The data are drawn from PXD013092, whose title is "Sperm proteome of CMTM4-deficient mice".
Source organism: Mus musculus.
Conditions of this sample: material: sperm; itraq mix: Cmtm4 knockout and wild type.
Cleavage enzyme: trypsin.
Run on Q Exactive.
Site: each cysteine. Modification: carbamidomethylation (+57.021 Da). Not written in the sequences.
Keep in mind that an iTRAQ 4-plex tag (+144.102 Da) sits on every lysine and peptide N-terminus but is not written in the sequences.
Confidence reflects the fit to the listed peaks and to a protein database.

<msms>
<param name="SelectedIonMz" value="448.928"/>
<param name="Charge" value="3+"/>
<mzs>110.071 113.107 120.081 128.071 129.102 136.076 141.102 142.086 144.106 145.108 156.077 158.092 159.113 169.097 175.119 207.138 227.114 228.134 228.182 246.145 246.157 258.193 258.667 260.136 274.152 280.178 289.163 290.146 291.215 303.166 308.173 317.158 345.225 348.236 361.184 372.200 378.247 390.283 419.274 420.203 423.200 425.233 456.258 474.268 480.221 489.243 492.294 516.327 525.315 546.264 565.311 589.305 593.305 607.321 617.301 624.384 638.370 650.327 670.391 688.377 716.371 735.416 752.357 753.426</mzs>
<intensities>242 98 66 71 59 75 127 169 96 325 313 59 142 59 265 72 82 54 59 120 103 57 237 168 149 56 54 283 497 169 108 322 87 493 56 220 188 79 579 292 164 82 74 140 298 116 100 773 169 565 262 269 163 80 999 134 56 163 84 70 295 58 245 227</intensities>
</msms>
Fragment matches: 145.108 is whole tag, 228.134 is GAV internal, 258.667 is y(4)²⁺, 260.136 is b(1), 291.215 is y(1), 348.236 is y(2), 361.184 is b(2), 419.274 is y(3), 489.243 is b(3), 516.327 is y(4), 546.264 is b(4), 589.305 is a(5), 617.301 is b(5), 688.377 is a(6), 716.371 is b(6)
Best match: DTQGAVIPAGK (99%)
Modified residues: only the fixed ones | Theoretical neutral mass: 1343.7652 Da | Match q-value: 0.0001 | Residues whose order the peaks leave open: none